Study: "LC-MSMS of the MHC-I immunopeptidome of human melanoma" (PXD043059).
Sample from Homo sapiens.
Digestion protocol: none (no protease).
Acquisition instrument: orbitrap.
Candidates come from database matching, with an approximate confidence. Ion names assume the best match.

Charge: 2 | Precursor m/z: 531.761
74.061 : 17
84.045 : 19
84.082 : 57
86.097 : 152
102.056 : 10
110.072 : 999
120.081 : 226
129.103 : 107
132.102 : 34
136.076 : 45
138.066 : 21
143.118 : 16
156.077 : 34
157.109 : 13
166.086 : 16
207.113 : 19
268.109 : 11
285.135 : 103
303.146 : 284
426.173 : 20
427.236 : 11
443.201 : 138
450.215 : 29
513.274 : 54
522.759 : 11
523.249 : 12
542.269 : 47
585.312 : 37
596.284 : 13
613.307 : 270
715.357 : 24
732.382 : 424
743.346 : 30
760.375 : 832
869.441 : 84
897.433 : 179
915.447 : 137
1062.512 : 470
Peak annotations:
110.072	Imm-H
760.375	b7
1062.512	precursor
732.382	a7
303.146	y2
613.307	b6
120.081	Imm-F
897.433	b8
443.201	b4
285.135	y2-H2O
869.441	a8
542.269	b5
585.312	a6
743.346	b7-NH3
450.215	y3
426.173	b4-NH3
166.086	y1
596.284	b6-NH3
523.249	precursor-NH3^2
522.759	precursor-H2O^2
Likeliest peptide: RGNDVAFHF
Conf.: confident
Mods: none | Matched intensity: 84% | Cleavages seen: 5 of 8 | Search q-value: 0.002 | Protein: Galectin-3 (LGALS3, P17931) | Organism: Homo sapiens | Observed mass: 1061.507 Da | Residues the ladder does not order: R1-D4